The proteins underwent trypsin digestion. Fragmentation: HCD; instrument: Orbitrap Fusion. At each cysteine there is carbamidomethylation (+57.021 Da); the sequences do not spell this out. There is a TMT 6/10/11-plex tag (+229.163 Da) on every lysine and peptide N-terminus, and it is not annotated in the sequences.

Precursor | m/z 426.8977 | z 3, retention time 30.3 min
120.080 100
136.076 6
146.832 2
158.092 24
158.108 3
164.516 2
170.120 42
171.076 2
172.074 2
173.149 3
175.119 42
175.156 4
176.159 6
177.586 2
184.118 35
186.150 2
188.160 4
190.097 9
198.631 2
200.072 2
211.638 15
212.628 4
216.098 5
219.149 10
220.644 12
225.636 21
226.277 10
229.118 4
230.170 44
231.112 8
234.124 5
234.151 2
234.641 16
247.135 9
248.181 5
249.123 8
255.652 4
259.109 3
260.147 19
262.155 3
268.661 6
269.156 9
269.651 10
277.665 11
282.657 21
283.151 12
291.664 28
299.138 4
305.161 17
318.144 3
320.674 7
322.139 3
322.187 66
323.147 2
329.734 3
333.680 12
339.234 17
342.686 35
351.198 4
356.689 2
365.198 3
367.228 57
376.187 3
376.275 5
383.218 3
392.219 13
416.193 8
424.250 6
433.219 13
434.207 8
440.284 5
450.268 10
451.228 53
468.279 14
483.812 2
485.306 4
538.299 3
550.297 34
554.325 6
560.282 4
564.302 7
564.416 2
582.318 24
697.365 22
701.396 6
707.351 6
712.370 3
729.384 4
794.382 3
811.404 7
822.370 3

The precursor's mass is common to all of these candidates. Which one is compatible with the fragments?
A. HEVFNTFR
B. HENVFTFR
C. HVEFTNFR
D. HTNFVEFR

D.

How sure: 99%
Identified fragments:
175.119: y1
322.187: y2
451.228: y3
550.297: y4
697.365: y5
811.404: y6
367.228: b1
184.118: b1 2+
468.279: b2
234.641: b2 2+
582.318: b3
291.664: b3 2+
729.384: b4
365.198: b4 2+
158.092: y1-NH3
305.161: y2-NH3
433.219: y3-H2O
434.207: y3-NH3
794.382: y6-NH3
450.268: b2-H2O
225.636: b2-H2O 2+
564.302: b3-H2O
282.657: b3-H2O 2+
283.151: b3-NH3 2+
339.234: a1
440.284: a2
554.325: a3
701.396: a4
216.098: TN internal
229.118: VE internal
376.187: FVE internal
120.080: Imm-F
230.170: whole tag